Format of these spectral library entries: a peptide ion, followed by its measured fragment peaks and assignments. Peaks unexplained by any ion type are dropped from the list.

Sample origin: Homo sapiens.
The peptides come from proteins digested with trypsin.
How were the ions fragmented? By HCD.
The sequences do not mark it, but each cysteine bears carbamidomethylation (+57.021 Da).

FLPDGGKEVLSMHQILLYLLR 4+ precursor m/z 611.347
mz 101.072, rel 11, ann immonium Q;
mz 102.055, rel 6, ann immonium E;
mz 104.053, rel 15, ann immonium M;
mz 110.072, rel 21, ann immonium H;
mz 120.081, rel 100, ann immonium F;
mz 136.076, rel 31, ann immonium Y;
mz 173.129, rel 7, ann int LS-CO;
mz 175.119, rel 10, ann y1;
mz 185.093, rel 5, ann int PD-CO;
mz 199.181, rel 6, ann int IL-CO;
mz 201.123, rel 6, ann int LS;
mz 213.087, rel 7, ann int PD;
mz 227.176, rel 5, ann int IL;
mz 233.165, rel 83, ann a2;
mz 261.159, rel 22, ann b2;
mz 401.287, rel 7, ann y3;
mz 546.306, rel 7, ann y19++++;
mz 546.555, rel 5, ann y19++++ M+1;
mz 546.809, rel 7, ann y19++++ M+2;
mz 547.060, rel 7, ann y19++++ M+3;
mz 564.351, rel 17, ann y4;
mz 584.864, rel 6, ann y9++;
mz 657.379, rel 10, ann y17+++;
mz 677.436, rel 17, ann y5;
mz 695.719, rel 6, ann y18+++;
mz 728.073, rel 74, ann y19+++;
mz 790.519, rel 23, ann y6;
mz 903.607, rel 15, ann y7;
mz 985.566, rel 6, ann y17++;
mz 1031.662, rel 9, ann y8
Posterior probability: 0.99

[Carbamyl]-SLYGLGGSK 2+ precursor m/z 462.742
mz 84.081, rel 6, ann immonium K-NH3;
mz 86.097, rel 100, ann immonium L/I;
mz 103.051, rel 8, ann a1;
mz 129.102, rel 11, ann y1-H2O;
mz 130.086, rel 3, ann y1-NH3;
mz 131.045, rel 8, ann b1;
mz 136.076, rel 41, ann immonium Y;
mz 143.118, rel 2, ann int GL-CO;
mz 147.113, rel 8, ann y1;
mz 171.113, rel 2, ann int GL;
mz 202.082, rel 1, ann int GGS;
mz 216.134, rel 4, ann a2;
mz 221.092, rel 3, ann int YG;
mz 226.118, rel 22, ann b2-H2O;
mz 228.135, rel 1, ann int GLG;
mz 234.145, rel 8, ann y2;
mz 244.129, rel 4, ann b2;
mz 249.159, rel 4, ann int LY-CO;
mz 273.155, rel 1, ann y3-H2O;
mz 277.154, rel 1, ann int LY;
mz 291.166, rel 8, ann y3;
mz 330.177, rel 2, ann y4-H2O;
mz 334.175, rel 2, ann int LYG;
mz 348.187, rel 23, ann y4;
mz 407.191, rel 1, ann b3;
mz 500.281, rel 2, ann y6-H2O;
mz 518.293, rel 33, ann y6;
mz 663.344, rel 2, ann y7-H2O;
mz 681.355, rel 25, ann y7;
mz 794.438, rel 2, ann y8
Posterior probability: 0.99

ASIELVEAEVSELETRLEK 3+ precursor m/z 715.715
mz 102.055, rel 30, ann immonium E;
mz 129.102, rel 44, ann y1-H2O;
mz 130.086, rel 25, ann y1-NH3;
mz 131.081, rel 22, ann a2;
mz 147.113, rel 30, ann y1;
mz 159.077, rel 31, ann b2;
mz 254.149, rel 70, ann b3-H2O;
mz 272.160, rel 14, ann b3;
mz 300.155, rel 30, ann int VEA;
mz 312.118, rel 15, ann int EAE-H2O;
mz 324.192, rel 14, ann int ELV-H2O;
mz 330.129, rel 31, ann int EAE;
mz 330.166, rel 20, ann int SIE;
mz 342.202, rel 19, ann int ELV;
mz 356.217, rel 17, ann int IEL;
mz 383.192, rel 22, ann b4-H2O;
mz 401.203, rel 28, ann b4;
mz 429.196, rel 24, ann int VEAE;
mz 646.387, rel 36, ann y5;
mz 702.371, rel 20, ann y12++;
mz 766.892, rel 26, ann y13++;
mz 775.429, rel 33, ann y6;
mz 816.426, rel 29, ann y14++;
mz 872.969, rel 19, ann y15++;
mz 888.515, rel 39, ann y7;
mz 937.491, rel 12, ann y16++;
mz 1017.555, rel 22, ann y8;
mz 1104.589, rel 100, ann y9;
mz 1203.657, rel 41, ann y10;
mz 1332.698, rel 19, ann y11;
mz 1403.736, rel 20, ann y12;
mz 1532.780, rel 12, ann y13
Posterior probability: 0.99

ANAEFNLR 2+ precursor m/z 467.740
mz 120.081, rel 14, ann immonium F;
mz 158.092, rel 16, ann a2;
mz 169.061, rel 24, ann b2-NH3;
mz 173.092, rel 2, ann int AE-CO;
mz 175.119, rel 27, ann y1;
mz 186.087, rel 42, ann b2;
mz 201.086, rel 6, ann int AE;
mz 240.098, rel 8, ann b3-NH3;
mz 257.124, rel 9, ann b3;
mz 262.118, rel 6, ann int FN;
mz 271.177, rel 7, ann y2-NH3;
mz 288.203, rel 9, ann y2;
mz 369.142, rel 5, ann b4-NH3;
mz 385.220, rel 7, ann y3-NH3;
mz 402.247, rel 19, ann y3;
mz 532.289, rel 5, ann y4-NH3;
mz 549.315, rel 100, ann y4;
mz 660.348, rel 7, ann y5-H2O;
mz 678.358, rel 46, ann y5;
mz 749.395, rel 81, ann y6;
mz 846.416, rel 6, ann y7-NH3;
mz 863.441, rel 2, ann y7
Posterior probability: 0.99